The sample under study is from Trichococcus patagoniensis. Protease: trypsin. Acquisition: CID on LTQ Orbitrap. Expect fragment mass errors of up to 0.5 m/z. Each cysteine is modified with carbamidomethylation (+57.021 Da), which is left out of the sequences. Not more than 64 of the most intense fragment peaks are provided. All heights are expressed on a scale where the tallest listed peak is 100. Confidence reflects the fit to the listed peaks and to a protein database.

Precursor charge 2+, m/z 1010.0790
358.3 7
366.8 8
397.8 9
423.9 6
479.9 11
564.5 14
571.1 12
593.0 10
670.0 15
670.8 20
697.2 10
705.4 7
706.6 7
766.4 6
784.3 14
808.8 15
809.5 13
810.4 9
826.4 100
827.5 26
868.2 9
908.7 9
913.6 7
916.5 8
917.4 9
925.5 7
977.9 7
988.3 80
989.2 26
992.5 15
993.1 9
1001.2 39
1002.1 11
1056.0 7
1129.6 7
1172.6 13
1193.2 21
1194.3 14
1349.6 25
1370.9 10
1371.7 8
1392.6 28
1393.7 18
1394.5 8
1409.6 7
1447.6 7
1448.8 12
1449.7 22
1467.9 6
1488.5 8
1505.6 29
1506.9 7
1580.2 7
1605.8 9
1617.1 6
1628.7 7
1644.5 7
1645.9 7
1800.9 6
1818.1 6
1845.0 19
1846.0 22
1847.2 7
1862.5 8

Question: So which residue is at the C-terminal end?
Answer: R (arginine).

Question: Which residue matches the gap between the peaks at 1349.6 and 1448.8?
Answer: The gap amounts to 99.2; the matching residue is valine (V) at residue mass 99.1.

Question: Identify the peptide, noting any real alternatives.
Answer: IGNIVIGYTFDRVPVTVR
Conf.: 99%

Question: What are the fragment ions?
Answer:
mz,ion
358.3,y3-NH3
571.1,y5
705.4,y12++
826.4,y7
827.5,y7 isotope
868.2,y15++
1001.2,precursor-H2O++
1172.6,y10-NH3
1349.6,b12
1392.6,y12-NH3
1393.7,y12-NH3 isotope
1409.6,y12
1448.8,b13
1505.6,y13-NH3
1845.0,b17
1846.0,b17 isotope